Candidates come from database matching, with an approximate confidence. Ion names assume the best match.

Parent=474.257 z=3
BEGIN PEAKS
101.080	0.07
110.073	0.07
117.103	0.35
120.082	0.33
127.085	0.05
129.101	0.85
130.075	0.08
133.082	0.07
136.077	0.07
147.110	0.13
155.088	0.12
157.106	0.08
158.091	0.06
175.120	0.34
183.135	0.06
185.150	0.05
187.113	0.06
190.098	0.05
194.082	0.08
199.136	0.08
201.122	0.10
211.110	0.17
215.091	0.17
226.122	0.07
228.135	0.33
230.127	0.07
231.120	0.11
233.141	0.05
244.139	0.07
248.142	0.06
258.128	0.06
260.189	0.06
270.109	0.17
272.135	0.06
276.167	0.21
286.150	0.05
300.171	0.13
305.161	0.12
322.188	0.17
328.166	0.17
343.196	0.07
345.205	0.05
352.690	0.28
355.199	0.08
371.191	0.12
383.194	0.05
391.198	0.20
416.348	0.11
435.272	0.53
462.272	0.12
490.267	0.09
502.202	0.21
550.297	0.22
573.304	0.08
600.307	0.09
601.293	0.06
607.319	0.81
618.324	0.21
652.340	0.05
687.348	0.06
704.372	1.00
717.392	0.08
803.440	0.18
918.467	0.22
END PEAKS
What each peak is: 175.120 y1; 322.188 y2; 435.272 y3; 550.297 y4; 607.319 y5; 704.372 y6; 352.690 y6++; 803.440 y7; 918.467 y8; 228.135 b2; 618.324 b5; 717.392 b6; 158.091 y1-NH3; 305.161 y2-NH3; 687.348 y6-NH3; 652.340 y11-H2O++; 211.110 b2-NH3; 601.293 b5-NH3; 270.109 int(PGD); 343.196 int(KDV); 383.194 int(PGDI); 391.198 int(FKD); 490.267 int(FKDV); 120.082 imm(F)
Top candidate: VQFKDVPGDIFR (confidence 99%)
Mods: none; Bonds covered: 9 of 11; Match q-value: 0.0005; Residues the ladder does not order: V1-Q2, F3-K4

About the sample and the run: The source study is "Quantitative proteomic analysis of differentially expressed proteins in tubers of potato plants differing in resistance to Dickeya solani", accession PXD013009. Sample: Solanum tuberosum. Proteins were cut into peptides with trypsin. Data acquired on Q Exactive.